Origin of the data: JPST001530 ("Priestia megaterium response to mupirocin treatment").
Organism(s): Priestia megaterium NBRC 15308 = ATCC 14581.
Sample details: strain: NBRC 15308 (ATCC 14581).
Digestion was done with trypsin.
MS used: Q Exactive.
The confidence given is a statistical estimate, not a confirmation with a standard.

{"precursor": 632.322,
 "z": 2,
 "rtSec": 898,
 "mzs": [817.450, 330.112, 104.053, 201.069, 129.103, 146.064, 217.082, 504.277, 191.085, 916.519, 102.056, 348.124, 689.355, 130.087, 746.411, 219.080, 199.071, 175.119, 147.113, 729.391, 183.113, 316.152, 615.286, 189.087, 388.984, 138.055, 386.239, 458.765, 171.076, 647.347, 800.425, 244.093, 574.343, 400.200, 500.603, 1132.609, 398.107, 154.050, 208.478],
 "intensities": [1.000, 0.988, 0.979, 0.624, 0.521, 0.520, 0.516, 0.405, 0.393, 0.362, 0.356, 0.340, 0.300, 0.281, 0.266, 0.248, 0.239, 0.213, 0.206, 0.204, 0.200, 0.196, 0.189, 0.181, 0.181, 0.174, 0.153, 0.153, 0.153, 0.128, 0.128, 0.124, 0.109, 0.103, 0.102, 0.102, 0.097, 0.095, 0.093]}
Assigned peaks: {"y1 +K": 147.113, "y5": 647.347, "y6 +V": 746.411, "y7 +A": 817.450, "y8 +V": 916.519, "y8^2": 458.765, "y10 +SE": 1132.609, "b2 +MS": 219.080, "b3 +E": 348.124, "y1-H2O": 129.103, "y1-NH3": 130.087, "y6-NH3": 729.391, "y7-NH3": 800.425, "b2-H2O": 201.069, "b3-H2O": 330.112, "a2": 191.085, "internal SE-CO": 189.087, "internal SE-H2O": 199.071, "internal SE": 217.082, "internal EN": 244.093, "internal SEV": 316.152, "imm(E)": 102.056, "imm(M)": 104.053}
Plausible peptides:
#1 MSEVAVRENTK [0.99]
Species: Priestia megaterium
Precursor neutral mass: 1262.629 Da
Residues the ladder does not order: R7-T10